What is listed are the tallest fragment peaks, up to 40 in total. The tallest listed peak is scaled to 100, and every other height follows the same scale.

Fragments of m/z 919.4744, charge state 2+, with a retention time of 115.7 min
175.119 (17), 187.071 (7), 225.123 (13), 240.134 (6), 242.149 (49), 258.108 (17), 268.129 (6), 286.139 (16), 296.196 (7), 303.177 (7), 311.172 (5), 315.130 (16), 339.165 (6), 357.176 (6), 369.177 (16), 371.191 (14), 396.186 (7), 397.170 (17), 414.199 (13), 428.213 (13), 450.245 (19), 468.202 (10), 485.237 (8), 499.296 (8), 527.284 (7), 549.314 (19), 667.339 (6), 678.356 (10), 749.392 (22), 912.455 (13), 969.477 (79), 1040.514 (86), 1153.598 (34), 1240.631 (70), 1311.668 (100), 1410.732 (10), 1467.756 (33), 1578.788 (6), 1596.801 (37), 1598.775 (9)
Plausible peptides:
* IQEGVASLAGYAEVFQR (0.99)
Modified residues: none | Theoretical neutral mass: 1836.9370 Da | Error: -1.5 ppm | Share of listed intensity explained: 89% | Bond coverage: 15 of 16 | Protein match: Propionyl-CoA carboxylase beta chain (pccB, Q5LUG0) | Protein positions: 133-149 | Taxon: Ruegeria pomeroyi | Observed mass: 1836.934 Da
Identified fragments:
ion	m/z
y1	175.119
y2	303.177
y3	450.245
y4	549.314
y5	678.356
y6	749.392
y7	912.455
y8	969.477
y8++	485.237
y9	1040.514
y10	1153.598
y11	1240.631
y12	1311.668
y13	1410.732
y14	1467.756
y15	1596.801
b2	242.149
b3	371.191
b4	428.213
b5	527.284
y15-H2O	1578.788
b2-NH3	225.123
b7-H2O	667.339
internal EG	187.071
internal QE	258.108
internal EGV-H2O	268.129
internal EGV	286.139
internal QEG	315.130
internal EGVA	357.176
internal QEGV	414.199

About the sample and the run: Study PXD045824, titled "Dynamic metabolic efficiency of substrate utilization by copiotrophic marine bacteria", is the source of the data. The study's record names Alteromonas macleodii and Ruegeria pomeroyi DSS-3. The peptides result from digestion with trypsin. The measurements were made on Orbitrap Fusion.